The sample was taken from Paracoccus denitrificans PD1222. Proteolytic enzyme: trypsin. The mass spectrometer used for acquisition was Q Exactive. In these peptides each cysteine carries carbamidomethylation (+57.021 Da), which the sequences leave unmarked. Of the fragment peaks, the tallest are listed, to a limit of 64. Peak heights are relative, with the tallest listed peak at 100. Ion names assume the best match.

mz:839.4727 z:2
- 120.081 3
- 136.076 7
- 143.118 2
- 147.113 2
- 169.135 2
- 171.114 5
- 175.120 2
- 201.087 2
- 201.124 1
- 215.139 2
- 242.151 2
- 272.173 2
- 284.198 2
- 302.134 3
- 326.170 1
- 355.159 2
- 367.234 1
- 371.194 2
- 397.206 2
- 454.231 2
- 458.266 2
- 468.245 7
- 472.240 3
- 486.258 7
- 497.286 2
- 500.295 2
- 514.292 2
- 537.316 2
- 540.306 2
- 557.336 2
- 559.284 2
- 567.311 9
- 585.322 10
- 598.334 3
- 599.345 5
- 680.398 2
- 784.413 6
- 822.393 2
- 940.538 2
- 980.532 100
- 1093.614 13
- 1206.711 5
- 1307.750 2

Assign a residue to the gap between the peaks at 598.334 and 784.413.
The observed gap, 186.079, agrees with the residue mass of tryptophan (W), 186.079.

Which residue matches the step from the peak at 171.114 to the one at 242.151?
Gap: 71.037 | Match: alanine (A) | Residue mass: 71.037

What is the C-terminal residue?
Arginine (R).

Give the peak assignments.
mz,ion
175.120,y(1) +R
272.173,y(2) +P
497.286,y(4) +PQ
598.334,y(5) +T
784.413,y(6) +W
980.532,y(8) +PV
1093.614,y(9) +I
1206.711,y(10) +L
1307.750,y(11) +T
171.114,b(2) +VA
242.151,b(3) +A
371.194,b(4) +E
472.240,b(5) +T
585.322,b(6) +L
454.231,b(5)-H2O
567.311,b(6)-H2O
680.398,b(7)-H2O
143.118,a(2)
557.336,a(6)
201.087,int AE
215.139,int TL
302.134,int AET

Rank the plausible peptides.
VAAETLIPVWTPQPR [0.99]

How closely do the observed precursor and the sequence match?
The error is +3.5 ppm, given a calculated m/z of 839.4698.

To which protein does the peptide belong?
Aldehyde dehydrogenase (NAD(+)) (Pden_3898, A1B8X0), residues 724 to 738.

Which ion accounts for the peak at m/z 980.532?
m/z 980.532 represents y(8), namely the last 8 residues (PVWTPQPR), charge 1+.

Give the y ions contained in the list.
y1, y2, y4, y5, y6, y8, y9, y10 and y11.